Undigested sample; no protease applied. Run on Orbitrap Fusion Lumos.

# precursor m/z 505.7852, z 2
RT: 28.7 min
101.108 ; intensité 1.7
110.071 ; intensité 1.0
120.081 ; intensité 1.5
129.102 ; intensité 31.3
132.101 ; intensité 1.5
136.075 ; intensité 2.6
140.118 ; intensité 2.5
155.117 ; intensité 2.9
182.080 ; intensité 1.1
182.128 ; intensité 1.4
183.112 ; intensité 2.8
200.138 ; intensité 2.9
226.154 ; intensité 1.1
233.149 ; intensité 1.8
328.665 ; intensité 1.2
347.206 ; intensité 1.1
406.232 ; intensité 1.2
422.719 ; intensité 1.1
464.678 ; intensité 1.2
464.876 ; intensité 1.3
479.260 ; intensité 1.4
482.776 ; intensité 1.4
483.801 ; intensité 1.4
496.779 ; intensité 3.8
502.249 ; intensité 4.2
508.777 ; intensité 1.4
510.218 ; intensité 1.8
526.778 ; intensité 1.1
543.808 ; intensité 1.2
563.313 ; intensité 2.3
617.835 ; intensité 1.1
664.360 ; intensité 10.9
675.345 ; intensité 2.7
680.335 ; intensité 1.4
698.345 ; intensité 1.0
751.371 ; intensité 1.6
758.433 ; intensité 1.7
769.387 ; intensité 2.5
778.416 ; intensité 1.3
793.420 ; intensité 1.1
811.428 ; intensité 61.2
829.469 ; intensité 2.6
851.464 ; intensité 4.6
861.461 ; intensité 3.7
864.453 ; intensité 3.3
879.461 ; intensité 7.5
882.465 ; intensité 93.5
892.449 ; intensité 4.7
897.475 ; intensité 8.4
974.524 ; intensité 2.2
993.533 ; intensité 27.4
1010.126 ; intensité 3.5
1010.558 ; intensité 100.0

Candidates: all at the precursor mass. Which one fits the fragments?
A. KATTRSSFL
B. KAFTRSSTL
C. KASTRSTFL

Option B, KAFTRSSTL. b and y ions matched to peaks: 5 for A, 10 for B and 5 for C.

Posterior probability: 99%
Annotation: 101.108 -> a(1) | 120.081 -> Imm-F | 132.101 -> y(1) | 182.128 -> b(2)-H2O | 183.112 -> b(2)-NH3 | 200.138 -> b(2) | 233.149 -> y(2) | 347.206 -> b(3) | 496.779 -> precursor-H2O^2 | 563.313 -> y(5) | 664.360 -> y(6) | 778.416 -> b(7) | 793.420 -> y(7)-H2O | 811.428 -> y(7) | 851.464 -> a(8) | 861.461 -> b(8)-H2O | 864.453 -> y(8)-H2O | 879.461 -> b(8) | 882.465 -> y(8) | 1010.558 -> precursor